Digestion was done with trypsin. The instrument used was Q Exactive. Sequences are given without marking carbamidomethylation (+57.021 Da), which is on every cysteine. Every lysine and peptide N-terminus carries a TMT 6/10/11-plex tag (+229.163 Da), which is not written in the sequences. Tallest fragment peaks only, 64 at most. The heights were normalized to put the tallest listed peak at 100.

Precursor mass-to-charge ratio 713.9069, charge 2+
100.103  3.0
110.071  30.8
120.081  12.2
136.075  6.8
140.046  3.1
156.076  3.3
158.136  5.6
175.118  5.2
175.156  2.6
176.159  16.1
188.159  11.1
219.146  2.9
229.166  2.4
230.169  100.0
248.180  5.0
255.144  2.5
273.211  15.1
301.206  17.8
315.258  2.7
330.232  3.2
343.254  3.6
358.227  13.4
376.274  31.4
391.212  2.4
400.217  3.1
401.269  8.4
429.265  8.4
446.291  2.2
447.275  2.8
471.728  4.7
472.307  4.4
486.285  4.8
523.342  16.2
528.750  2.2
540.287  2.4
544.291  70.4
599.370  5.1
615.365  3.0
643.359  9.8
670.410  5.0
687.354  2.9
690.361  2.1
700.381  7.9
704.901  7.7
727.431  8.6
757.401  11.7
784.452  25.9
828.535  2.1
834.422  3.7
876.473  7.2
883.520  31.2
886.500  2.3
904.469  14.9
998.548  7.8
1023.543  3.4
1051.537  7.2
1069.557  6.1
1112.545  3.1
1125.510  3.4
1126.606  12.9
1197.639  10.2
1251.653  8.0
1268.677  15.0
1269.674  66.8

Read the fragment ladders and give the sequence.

Since the precursor at m/z 713.9069 has charge 2+, its neutral mass is 1425.799 Da.

y-ion ladder, read starting at the C-terminus, from H2O plus a proton (19.018):
y1 376.274: +357.256 = K(+229.16)
y2 523.342: +147.068 = F
y3 670.410: +147.068 = F
y4 727.431: +57.021 = G
y5 784.452: +57.021 = G
y6 883.520: +99.068 = V
y7 998.548: +115.028 = D
y? 1126.606: +128.058 = a gap that may be Q, or A + G (this step gives no order)
The last y ion falls 300.20 short of MH+, which corresponds to A with the terminal +229.16

b series read N-terminus first; origin at a proton (1.007):
b1 301.206: +300.199 = A with the terminal +229.16
b2 358.227: +57.021 = G
b3 429.265: +71.038 = A
b4 544.291: +115.026 = D
b5 643.359: +99.068 = V
b6 700.381: +57.022 = G
b7 757.401: +57.020 = G
b8 904.469: +147.068 = F
b9 1051.537: +147.068 = F
From the final b ion to the whole peptide (MH+ minus water): 357.26 = K(+229.16)

Matched to AGADVGGFFK, 1425.802 Da calc.

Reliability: firm, 99%
Fragment assignments:
ion	m/z
cleaved tag	230.17
b4	544.29
y1	376.27
y6	883.52
y5	784.45
b1	301.21
y2	523.34
a1	273.21
b8	904.47
b2	358.23
y9	1126.61
imm. F	120.08
b7	757.40
b5	643.36
y4	727.43
b3	429.27
a3	401.27
b6	700.38
y7	998.55
parent-H2O^2+	704.90
b9	1051.54
a8	876.47
y3	670.41
a9	1023.54
a2	330.23
a5	615.37